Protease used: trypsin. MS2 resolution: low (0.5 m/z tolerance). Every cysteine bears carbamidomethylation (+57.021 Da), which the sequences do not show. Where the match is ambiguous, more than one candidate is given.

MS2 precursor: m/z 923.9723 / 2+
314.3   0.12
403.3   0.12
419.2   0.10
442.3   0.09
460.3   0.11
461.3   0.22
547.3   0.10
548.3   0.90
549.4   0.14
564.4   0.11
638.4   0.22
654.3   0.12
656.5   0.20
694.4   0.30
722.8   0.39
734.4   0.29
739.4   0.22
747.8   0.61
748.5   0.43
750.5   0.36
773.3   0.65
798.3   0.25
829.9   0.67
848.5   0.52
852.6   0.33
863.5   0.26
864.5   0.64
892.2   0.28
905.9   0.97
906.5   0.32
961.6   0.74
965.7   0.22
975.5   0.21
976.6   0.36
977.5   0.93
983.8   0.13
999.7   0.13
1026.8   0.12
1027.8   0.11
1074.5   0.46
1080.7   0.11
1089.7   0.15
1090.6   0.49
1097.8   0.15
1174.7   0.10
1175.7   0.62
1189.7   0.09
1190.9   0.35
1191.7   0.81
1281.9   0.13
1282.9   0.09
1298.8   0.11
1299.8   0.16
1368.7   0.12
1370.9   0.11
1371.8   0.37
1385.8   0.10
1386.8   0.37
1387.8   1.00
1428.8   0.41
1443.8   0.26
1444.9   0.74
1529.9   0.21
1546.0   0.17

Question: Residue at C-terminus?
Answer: Arginine (R)

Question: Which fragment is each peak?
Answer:
314.3	y2
461.3	y3
548.3	y4
750.5	y5
864.5	y6
977.5	y7
1090.6	y8
1191.7	y9
1387.8	y11
694.4	y11++
1444.9	y12
722.8	y12++
1546.0	y13
403.3	b4
460.3	b5
656.5	b7
983.8	b10
1097.8	b11
1299.8	b12
1386.8	b13
1174.7	y9-NH3
1370.9	y11-NH3
442.3	b5-H2O
638.4	b7-H2O
739.4	b8-H2O
852.6	b9-H2O
965.7	b10-H2O
1080.7	b11-NH3
1368.7	b13-H2O
549.4	y4 isotope

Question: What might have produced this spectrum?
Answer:
1. GMLTGPVTILNW[+15.9949]SFER[+10.0083] | very strong, 99%

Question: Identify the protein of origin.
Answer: 5-methyltetrahydropteroyltriglutamate--homocysteine methyltransferase (metE, A6QE38), residues 539 to 554.